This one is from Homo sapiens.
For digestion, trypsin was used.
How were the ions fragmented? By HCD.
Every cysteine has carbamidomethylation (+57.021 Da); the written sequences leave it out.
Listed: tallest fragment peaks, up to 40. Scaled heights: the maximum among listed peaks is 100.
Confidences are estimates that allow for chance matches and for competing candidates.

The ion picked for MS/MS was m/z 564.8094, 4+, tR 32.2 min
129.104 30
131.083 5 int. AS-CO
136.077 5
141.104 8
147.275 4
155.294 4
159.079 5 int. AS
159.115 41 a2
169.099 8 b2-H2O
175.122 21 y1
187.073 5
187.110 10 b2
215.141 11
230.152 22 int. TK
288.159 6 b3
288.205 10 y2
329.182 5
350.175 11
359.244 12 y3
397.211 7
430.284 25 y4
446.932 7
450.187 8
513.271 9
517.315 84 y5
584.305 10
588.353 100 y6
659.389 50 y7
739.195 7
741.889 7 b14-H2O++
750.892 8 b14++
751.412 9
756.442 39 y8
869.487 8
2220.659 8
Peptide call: SVTKPKPLSQAEM(ox)SPAASAAIR
Posterior probability: 90%
Could also be: none close
Calculated mass: 2255.1944 Da
Mass error: +6.3 ppm
Intensity explained: 75%
Bonds covered: 10 of 21
Protein match: Interferon-inducible protein AIM2 (AIM2, O14862)
Protein positions: 94-115
Observed mass: 2255.208 Da
Order not fixed by the main ion series: S1-V2, K4-S14